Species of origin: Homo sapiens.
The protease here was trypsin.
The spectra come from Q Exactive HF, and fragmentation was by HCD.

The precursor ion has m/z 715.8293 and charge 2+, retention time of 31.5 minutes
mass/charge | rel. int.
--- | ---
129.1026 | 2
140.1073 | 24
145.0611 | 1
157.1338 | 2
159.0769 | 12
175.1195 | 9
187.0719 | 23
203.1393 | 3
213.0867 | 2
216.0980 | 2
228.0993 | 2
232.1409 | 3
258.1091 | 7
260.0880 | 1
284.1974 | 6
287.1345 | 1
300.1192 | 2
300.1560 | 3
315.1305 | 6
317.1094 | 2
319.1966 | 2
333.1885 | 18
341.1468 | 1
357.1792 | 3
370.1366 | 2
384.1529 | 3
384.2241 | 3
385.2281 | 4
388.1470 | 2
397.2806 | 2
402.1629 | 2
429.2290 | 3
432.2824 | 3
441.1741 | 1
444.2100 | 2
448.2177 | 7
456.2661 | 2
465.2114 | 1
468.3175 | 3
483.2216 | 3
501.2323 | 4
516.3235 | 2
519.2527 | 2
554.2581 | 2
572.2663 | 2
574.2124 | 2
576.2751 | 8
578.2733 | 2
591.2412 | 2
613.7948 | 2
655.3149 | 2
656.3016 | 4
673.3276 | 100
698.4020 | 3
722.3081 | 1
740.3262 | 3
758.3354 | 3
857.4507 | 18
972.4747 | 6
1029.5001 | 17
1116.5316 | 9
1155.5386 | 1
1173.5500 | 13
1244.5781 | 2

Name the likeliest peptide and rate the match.
DAAGSGDK(prop)PGADTGR, probability 90%

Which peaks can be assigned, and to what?
145.0611 int(GS), 159.0769 a2, 175.1195 y1, 187.0719 b2, 216.0980 int(AGS), 232.1409 y2, 258.1091 b3, 260.0880 int(SGD), 287.1345 a4, 300.1560 int(DK(prop)), 315.1305 b4, 317.1094 int(GSGD), 333.1885 y3, 341.1468 int(PGAD), 357.1792 int(GDK(prop)), 384.1529 b5-H2O, 402.1629 b5, 429.2290 y8 2+, 441.1741 b6-H2O, 444.2100 int(SGDK(prop)), 448.2177 y4, 483.2216 b11-H2O 2+, 519.2527 y5, 574.2124 b7, 576.2751 y6, 578.2733 y12-H2O 2+, 613.7948 y13-H2O 2+, 655.3149 y7-H2O, 656.3016 y7-NH3, 673.3276 y7, 740.3262 b8-H2O, 758.3354 b8, 857.4507 y8, 972.4747 y9, 1029.5001 y10, 1116.5316 y11, 1155.5386 y12-H2O, 1173.5500 y12